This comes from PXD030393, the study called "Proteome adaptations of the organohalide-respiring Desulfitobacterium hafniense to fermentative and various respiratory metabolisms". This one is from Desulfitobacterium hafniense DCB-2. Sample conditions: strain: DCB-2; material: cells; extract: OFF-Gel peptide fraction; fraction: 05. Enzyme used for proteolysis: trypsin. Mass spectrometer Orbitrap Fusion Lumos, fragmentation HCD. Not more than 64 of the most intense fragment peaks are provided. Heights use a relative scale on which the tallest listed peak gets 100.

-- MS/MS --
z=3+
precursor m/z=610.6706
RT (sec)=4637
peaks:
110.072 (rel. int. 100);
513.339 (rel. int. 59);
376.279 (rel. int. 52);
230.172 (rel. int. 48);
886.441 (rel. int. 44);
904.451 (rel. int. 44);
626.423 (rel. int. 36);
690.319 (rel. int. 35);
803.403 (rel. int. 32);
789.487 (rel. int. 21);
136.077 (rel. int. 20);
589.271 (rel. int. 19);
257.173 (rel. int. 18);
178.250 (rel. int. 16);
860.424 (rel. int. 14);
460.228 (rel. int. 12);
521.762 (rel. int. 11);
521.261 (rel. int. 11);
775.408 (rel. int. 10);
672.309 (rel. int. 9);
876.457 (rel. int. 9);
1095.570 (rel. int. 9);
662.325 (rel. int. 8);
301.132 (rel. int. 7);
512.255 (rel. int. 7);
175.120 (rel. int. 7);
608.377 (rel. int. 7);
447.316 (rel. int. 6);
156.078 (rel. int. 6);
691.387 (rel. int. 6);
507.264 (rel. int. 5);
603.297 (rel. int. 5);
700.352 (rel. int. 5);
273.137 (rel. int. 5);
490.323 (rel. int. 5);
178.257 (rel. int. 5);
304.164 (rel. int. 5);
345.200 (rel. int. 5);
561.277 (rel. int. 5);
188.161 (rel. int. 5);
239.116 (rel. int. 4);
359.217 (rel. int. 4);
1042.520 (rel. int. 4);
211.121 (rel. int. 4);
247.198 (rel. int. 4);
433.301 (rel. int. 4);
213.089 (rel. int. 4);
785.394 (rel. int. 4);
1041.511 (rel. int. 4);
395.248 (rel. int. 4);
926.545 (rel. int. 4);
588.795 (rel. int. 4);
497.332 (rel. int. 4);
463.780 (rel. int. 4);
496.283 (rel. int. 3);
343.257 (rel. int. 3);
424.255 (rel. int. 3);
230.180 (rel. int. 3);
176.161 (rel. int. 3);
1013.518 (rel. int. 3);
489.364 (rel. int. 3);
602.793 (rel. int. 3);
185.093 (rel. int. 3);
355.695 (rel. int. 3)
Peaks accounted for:
mz,ion
376.279,y1+
513.339,y2+
257.173,y2++
626.423,y3+
789.487,y4+
395.248,y4++
926.545,y5+
463.780,y5++
345.200,b1+
460.228,b2+
589.271,b3+
690.319,b4+
803.403,b5+
904.451,b6+
1041.511,b7+
521.261,b7++
602.793,b8++
672.309,b4-H2O+
785.394,b5-H2O+
886.441,b6-H2O+
512.255,b7-H2O++
561.277,a3+
662.325,a4+
775.408,a5+
876.457,a6+
1013.518,a7+
211.121,int(TH-CO)
239.116,int(TH)
273.137,int(HY-CO)
301.132,int(HY)
110.072,immonium H
136.077,immonium Y
230.172,intact tag
521.762,b7++ isotope
1042.520,b7+ isotope
Proposed peptide: (tmt)-DDETLTHYLHK(tmt)
Match confidence: 0.99
Competing matches: nothing close
Modified residues: a TMT 6/10/11-plex tag on the N-terminus and a TMT 6/10/11-plex tag on K11
Calculated monoisotopic mass: 1828.9725 Da
Precursor mass error: +9.5 ppm
Backbone bonds with an ion: 10 of 10
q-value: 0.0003
Organism: Desulfitobacterium hafniense